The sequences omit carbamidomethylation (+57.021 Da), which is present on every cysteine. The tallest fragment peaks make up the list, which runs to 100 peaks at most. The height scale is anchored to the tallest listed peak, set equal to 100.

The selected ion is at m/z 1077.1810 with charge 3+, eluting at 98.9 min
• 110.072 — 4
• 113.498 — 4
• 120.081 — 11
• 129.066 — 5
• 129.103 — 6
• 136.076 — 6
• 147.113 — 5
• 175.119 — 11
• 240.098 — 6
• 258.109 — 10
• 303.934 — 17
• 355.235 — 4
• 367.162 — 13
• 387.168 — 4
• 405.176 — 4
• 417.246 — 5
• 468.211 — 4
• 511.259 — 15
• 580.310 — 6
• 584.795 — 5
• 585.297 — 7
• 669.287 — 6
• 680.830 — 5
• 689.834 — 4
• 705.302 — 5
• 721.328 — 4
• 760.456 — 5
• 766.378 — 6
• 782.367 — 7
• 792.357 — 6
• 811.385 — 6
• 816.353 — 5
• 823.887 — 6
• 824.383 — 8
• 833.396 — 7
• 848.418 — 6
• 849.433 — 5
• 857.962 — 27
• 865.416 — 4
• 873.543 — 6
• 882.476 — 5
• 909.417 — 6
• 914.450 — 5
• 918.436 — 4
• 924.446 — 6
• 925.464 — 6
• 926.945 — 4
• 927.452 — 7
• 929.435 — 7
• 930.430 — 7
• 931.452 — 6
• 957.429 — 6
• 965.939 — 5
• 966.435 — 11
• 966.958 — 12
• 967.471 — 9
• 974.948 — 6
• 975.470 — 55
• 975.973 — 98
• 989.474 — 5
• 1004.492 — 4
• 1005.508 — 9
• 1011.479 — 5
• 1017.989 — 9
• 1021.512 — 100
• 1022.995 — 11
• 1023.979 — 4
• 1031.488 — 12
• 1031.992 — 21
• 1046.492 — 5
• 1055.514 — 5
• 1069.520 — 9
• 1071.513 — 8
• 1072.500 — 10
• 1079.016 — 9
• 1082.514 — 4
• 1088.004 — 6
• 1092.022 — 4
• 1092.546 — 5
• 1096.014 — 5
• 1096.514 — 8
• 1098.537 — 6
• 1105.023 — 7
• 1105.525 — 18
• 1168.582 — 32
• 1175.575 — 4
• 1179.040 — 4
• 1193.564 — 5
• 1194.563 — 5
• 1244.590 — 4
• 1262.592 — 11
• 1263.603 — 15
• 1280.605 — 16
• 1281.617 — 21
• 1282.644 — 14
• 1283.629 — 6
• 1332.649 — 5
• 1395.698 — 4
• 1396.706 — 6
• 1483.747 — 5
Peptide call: EQFYHKVNFSPPGDTSNLFPGTWYLER
Reliability: 0.99
Close rivals: n/a
Modified residues: none
Molecular formula: C151H209N37O43
Intensity explained: 67%
Bond coverage: 18 of 26
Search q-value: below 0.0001
Taxon: Mus musculus
Peak assignments:
ion	m/z
y(8)	1021.512
y(17)(2+) isotope	975.973
y(17)(2+)	975.470
y(9)	1168.582
b(10) isotope	1281.617
b(18)(2+) isotope	1031.992
b(10)	1280.605
y(8)(2+)	511.259
b(10)-H2O isotope	1263.603
PPGD internal	367.162
y(17)-NH3(2+)	966.958
b(18)(2+)	1031.488
b(17)-NH3(2+)	966.435
y(1)	175.119
Imm-F	120.081
b(10)-H2O	1262.592
b(2)	258.109
b(19)-NH3(2+)	1096.514
b(14)(2+) isotope	824.383
prec-NH3(3+)	1071.513
y(16)(2+) isotope	927.452
b(6)	833.396
b(19)(2+)	1105.023
y(11) isotope	1396.706
b(2)-H2O	240.098
Imm-Y	136.076
y(7)	924.446
y(5)	766.378
b(14)(2+)	823.887
y(4)	580.310
b(17)(2+)	974.948
b(16)-NH3(2+)	909.417
b(17)-H2O(2+)	965.939
b(9) isotope	1194.563
b(8)	1046.492
b(7)-H2O	914.450
b(9)	1193.564
b(19)-H2O(2+)	1096.014
b(11)-NH3(2+)	680.830
y(3)	417.246
b(5)	705.302
y(6)-H2O	849.433
y(9)(2+)	584.795
y(11)	1395.698
y(11)-NH3(2+)	689.834
b(15)-H2O(2+)	865.416
y(8)-NH3	1004.492
b(3)-H2O	387.168
Imm-H	110.072
PPGDT internal	468.211
b(9)-H2O	1175.575
y(16)-NH3(2+)	918.436
b(3)	405.176
y(16)(2+)	926.945

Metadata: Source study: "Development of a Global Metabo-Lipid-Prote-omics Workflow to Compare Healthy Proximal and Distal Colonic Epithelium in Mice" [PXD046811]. The sample derives from Mus musculus. Recorded for this sample: genotype: wild type; health: healthy. The peptides result from digestion with trypsin. MS/MS on Q Exactive HF-X, fragmentation by HCD.